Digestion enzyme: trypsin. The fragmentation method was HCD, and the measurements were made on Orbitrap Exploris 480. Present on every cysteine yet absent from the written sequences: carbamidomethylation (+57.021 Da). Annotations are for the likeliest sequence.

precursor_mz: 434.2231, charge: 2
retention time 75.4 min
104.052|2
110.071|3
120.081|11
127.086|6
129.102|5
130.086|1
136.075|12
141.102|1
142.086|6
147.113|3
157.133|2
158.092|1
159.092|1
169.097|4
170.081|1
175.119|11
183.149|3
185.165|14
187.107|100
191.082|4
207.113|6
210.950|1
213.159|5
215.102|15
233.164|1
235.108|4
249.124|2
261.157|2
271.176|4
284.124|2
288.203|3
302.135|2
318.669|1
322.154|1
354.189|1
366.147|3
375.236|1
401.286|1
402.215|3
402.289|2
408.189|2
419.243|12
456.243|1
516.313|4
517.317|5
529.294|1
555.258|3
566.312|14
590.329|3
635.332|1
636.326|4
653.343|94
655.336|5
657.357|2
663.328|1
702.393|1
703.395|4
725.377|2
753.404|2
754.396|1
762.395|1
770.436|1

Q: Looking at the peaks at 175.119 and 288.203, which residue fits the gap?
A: Difference 113.084, in line with leucine or isoleucine (L/I) (residue mass 113.084).

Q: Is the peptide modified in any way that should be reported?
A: Negative.

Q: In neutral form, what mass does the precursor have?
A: Applying (m/z − 1.00728) × 2 yields 866.432 Da.

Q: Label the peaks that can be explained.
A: y1+ +R = 175.119 | y2+ +L = 288.203 | y3+ +M = 419.243 | y4+ +F = 566.312 | y5+ +S = 653.343 | b2+ +DV = 215.102 | b3+ +S = 302.135 | y1-NH3+ = 158.092 | y2-NH3+ = 271.176 | y3-NH3+ = 402.215 | y5-H2O+ = 635.332 | b3-H2O+ = 284.124 | a2+ = 187.107 | internal-SF-CO = 207.113 | internal-SF = 235.108 | internal-SFM = 366.147 | imm(M) = 104.052 | imm(F) = 120.081

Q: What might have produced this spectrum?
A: DVSFMLR, near certain

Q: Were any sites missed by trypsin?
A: No missed sites.

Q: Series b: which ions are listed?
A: b2 and b3.

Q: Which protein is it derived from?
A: Fumarate hydratase class I (BT_2256, Q8A5I3, Bacteroides thetaiotaomicron), residues 57 to 63; the same sequence is also encoded elsewhere (other genes: 11).